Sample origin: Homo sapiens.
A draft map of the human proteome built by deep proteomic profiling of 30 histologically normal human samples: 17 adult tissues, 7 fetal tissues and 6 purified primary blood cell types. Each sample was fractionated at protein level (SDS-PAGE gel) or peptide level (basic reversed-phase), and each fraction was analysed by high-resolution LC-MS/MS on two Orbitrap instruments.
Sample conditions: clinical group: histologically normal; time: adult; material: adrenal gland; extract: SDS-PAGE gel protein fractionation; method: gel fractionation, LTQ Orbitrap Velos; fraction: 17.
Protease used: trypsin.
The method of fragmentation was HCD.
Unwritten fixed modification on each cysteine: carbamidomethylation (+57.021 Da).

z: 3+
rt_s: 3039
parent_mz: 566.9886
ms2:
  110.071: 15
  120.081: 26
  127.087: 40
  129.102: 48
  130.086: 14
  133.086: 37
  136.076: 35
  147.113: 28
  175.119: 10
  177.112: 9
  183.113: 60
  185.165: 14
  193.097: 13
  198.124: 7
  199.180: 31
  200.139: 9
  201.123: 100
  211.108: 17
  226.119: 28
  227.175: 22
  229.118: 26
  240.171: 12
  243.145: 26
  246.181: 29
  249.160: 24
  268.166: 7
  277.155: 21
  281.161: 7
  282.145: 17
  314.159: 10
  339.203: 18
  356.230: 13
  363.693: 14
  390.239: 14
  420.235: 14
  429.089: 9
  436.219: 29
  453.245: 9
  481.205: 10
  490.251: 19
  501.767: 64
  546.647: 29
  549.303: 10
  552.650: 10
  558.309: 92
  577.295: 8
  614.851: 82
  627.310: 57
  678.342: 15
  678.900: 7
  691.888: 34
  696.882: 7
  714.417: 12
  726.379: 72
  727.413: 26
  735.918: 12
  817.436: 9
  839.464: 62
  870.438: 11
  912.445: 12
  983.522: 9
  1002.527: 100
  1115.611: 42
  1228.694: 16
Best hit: EVAK[Carbamyl]IIYIVHDEVK (prob. 60%); alternatively [Carbamyl]-EVAKIIYIVHDEVK (prob. 40%)
Same sequence; the site is what is uncertain.
Source protein: Proteasome subunit alpha type-3 (PSMA3, P25788)
Fragment assignments (first sequence): y1 (147.113), y2 (246.181), y4 (490.251), y5 (627.310), y5^2 (314.159), y6 (726.379), y6^2 (363.693), y7 (839.464), y7^2 (420.235), y8 (1002.527), y8^2 (501.767), y9 (1115.611), y9^2 (558.309), y10 (1228.694), y10^2 (614.851), y12^2 (735.918), b2 (229.118), y1-H2O (129.102), y1-NH3 (130.086), y9-H2O^2 (549.303), y11-NH3^2 (691.888), y12-NH3^2 (727.413), b2-H2O (211.108), b3-H2O (282.145), b4-H2O (453.245), a2 (201.123), int(II-CO) (199.180), int(II) (227.175), int(AK[Carbamyl]) (243.145), int(IY-CO) (249.160), int(IY) (277.155), int(AK[Carbamyl]I) (356.230), int(IIY) (390.239), int(VHDE) (481.205), immonium H (110.071), immonium Y (136.076)